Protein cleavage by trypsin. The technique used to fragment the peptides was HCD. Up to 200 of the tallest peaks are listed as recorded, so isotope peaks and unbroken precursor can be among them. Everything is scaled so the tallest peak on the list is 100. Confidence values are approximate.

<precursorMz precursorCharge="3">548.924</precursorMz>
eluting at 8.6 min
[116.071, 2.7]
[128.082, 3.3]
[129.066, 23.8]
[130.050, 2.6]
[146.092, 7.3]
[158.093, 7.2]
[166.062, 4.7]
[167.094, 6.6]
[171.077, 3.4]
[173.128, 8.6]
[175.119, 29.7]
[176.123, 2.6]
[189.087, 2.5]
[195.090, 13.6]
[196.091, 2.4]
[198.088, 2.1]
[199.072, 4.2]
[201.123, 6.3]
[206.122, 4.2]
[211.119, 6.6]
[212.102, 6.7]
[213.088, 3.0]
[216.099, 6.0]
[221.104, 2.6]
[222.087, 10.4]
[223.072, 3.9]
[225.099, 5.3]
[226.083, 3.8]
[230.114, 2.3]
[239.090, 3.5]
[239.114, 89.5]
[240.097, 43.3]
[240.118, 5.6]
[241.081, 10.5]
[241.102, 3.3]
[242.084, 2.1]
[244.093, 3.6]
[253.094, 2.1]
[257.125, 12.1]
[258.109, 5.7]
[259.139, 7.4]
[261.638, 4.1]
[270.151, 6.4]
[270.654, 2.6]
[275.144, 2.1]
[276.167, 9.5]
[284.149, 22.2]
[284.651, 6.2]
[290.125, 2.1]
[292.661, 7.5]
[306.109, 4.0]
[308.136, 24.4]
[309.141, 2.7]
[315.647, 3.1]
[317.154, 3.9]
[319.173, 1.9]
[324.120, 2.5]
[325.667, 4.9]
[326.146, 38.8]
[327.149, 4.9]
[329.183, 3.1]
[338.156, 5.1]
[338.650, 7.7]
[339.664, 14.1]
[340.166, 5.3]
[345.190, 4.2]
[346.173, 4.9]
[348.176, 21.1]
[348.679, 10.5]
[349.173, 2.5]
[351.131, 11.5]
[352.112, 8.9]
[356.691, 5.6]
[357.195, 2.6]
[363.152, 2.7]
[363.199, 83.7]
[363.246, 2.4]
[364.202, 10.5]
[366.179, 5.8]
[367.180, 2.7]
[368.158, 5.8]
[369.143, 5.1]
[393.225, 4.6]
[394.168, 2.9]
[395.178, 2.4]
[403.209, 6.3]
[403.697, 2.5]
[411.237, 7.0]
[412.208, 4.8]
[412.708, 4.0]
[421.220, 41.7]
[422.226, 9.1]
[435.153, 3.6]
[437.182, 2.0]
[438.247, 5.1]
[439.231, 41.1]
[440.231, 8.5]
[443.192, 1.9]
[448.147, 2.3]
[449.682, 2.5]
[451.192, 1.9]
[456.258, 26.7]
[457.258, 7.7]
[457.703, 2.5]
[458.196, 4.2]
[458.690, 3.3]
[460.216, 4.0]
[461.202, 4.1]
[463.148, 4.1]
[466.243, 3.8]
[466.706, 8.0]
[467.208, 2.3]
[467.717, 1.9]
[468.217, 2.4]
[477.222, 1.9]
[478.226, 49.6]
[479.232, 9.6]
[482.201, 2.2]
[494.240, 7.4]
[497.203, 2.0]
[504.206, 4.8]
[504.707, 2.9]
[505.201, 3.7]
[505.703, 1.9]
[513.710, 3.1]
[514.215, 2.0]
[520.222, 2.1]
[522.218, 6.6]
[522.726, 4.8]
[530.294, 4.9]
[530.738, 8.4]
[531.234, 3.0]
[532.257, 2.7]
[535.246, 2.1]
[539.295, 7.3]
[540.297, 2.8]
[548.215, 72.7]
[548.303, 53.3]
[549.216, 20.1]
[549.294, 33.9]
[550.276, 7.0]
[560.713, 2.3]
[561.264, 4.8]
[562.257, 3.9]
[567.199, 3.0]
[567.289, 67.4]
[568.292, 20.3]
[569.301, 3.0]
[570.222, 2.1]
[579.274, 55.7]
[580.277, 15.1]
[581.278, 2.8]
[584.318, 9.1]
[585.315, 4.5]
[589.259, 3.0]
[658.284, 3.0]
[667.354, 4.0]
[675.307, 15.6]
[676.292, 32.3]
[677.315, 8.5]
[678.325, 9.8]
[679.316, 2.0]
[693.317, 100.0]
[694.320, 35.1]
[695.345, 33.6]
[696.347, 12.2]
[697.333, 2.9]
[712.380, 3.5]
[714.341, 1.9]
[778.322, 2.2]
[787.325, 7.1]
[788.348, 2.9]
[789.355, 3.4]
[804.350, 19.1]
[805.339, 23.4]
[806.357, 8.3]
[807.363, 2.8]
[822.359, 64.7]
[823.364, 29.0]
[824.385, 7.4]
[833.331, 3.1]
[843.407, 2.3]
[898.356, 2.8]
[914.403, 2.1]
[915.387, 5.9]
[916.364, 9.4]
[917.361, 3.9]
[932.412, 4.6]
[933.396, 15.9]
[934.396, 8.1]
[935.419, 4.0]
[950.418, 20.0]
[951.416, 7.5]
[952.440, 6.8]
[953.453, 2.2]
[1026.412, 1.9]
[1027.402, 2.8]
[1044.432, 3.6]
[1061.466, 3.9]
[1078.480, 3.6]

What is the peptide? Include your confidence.
* THSLQQQENTDSTR, probability 99%

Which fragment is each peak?
ion	m/z
y1	175.119
y2	276.167
y3	363.199
y4	478.226
y5	579.274
y6	693.317
y7	822.359
y8	950.418
y9	1078.480
b2	239.114
b3	326.146
b4	439.231
b5	567.289
b5^2	284.149
b6	695.345
b6^2	348.176
b7^2	412.208
y1-17	158.093
y2-17	259.139
y3-18	345.190
y3-17	346.173
y4-18	460.216
y4-17	461.202
y5-18	561.264
y6-18	675.307
y6-17	676.292
y6-18^2	338.156
y6-17^2	338.650
y7-18	804.350
y7-17	805.339
y8-18	932.412
y8-17	933.396
y8-18^2	466.706
y9-18^2	530.738
b2-18	221.104
b3-18	308.136
b4-18	421.220
b5-18^2	275.144
b6-17	678.325
b6-17^2	339.664
b7-17^2	403.697
b8-17	935.419
b8-17^2	468.217
a2	211.119
a4	411.237
a5	539.295
a6	667.354
int. ST-18	171.077
int. SL-28	173.128
int. ST	189.087
int. NT-18	198.088
int. SL	201.123
int. NT	216.099
int. HS	225.099
int. EN-18	226.083
int. QE-28	230.114
int. QE-18	240.097
int. EN	244.093
int. QQ	257.125
int. QE	258.109
int. SLQ	329.183
int. HSLQ	466.243
y1 13C	176.123
b2 13C	240.118
int. QE-18 13C	241.102
b5^2 13C	284.651
b3-18 13C	309.141
b3 13C	327.149
b6-17^2 13C	340.166
b6^2 13C	348.679
y3 13C	364.202
b7^2 13C	412.708
b4-18 13C	422.226
b4 13C	440.231
y8-18^2 13C	467.208
y4 13C	479.232
a5 13C	540.297
b5 13C	568.292
y5 13C	580.277
y5 13C2	581.278
y6 13C	694.320
b6 13C	696.347
y7 13C	823.364
y8-17 13C	934.396
y8 13C	951.416

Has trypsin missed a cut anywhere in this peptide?
Missed cleavages: none.

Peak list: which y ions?
y1, y2, y3, y4, y5, y6, y7, y8 and y9.